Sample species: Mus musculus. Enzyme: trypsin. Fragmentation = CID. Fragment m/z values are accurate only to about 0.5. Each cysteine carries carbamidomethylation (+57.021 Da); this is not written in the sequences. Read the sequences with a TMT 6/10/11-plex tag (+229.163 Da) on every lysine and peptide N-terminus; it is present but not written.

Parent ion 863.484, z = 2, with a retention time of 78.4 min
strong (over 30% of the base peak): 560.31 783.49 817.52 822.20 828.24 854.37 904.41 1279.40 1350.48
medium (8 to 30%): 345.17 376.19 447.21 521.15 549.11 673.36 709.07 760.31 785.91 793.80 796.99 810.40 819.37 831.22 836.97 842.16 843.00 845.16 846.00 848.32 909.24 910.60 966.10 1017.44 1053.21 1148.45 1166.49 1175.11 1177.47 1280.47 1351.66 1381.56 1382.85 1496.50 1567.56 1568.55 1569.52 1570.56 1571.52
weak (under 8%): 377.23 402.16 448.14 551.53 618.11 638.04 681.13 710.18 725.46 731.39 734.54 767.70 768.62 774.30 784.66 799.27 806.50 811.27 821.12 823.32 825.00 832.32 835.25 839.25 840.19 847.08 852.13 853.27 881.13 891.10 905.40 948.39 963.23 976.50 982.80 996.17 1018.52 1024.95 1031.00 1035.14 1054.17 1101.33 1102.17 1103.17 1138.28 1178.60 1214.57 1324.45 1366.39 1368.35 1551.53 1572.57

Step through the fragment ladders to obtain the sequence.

The uncharged mass of the precursor at m/z 863.484 (2+) is 1724.953 Da.

y ladder as read from the C-terminus, with water plus a proton (19.018) as the base:
y1 376.19: +357.17 = K(+229.16)
y2 447.21: +71.02 = A
y3 560.31: +113.10 = L/I
y4 673.36: +113.05 = L/I
y5 760.31: +86.95 = S
y6 817.52: +57.21 = G
y7 904.41: +86.89 = S
y8 1017.44: +113.03 = L/I
y9 1177.47: +160.03 = C(+57.02)
y10 1324.45: +146.98 = F
y11 1381.56: +57.11 = G
Remainder from the last y ion to MH+: 344.40 = D with the terminal +229.16

b series | from N-terminus | start H+ (1.007):
b1 345.17: +344.16 = D with the terminal +229.16
b2 402.16: +56.99 = G
b3 549.11: +146.95 = F
b4 709.07: +159.96 = C(+57.02)
b5 822.20: +113.13 = L/I
b6 909.24: +87.04 = S
b7 966.10: +56.86 = G
b8 1053.21: +87.11 = S
b9 1166.49: +113.28 = L/I
b10 1279.40: +112.91 = L/I
b11 1350.48: +71.08 = A
MH+ - H2O - last b ion: 357.47 = K(+229.16)

Match: DGFCLSGSILAK, calculated mass 1724.954 Da. The masses do not tell L from I, so that choice is not read from the ladders.

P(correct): 99%
What each peak is: 345.17 is b(1), 376.19 is y(1), 377.23 is y(1) 13C, 402.16 is b(2), 447.21 is y(2), 448.14 is y(2) 13C, 521.15 is a(3), 549.11 is b(3), 560.31 is y(3), 673.36 is y(4), 681.13 is a(4), 709.07 is b(4), 710.18 is b(4) 13C, 760.31 is y(5), 799.27 is y(6)-H2O, 817.52 is y(6), 822.20 is b(5), 823.32 is b(5) 13C, 854.37 is prec-H2O²⁺, 891.10 is b(6)-H2O, 904.41 is y(7), 905.40 is y(7) 13C, 909.24 is b(6), 948.39 is b(7)-H2O, 966.10 is b(7), 1017.44 is y(8), 1018.52 is y(8) 13C, 1035.14 is b(8)-H2O, 1053.21 is b(8), 1054.17 is b(8) 13C, 1148.45 is b(9)-H2O, 1166.49 is b(9), 1177.47 is y(9), 1178.60 is y(9) 13C, 1279.40 is b(10), 1280.47 is b(10) 13C, 1324.45 is y(10), 1350.48 is b(11), 1351.66 is b(11) 13C, 1381.56 is y(11)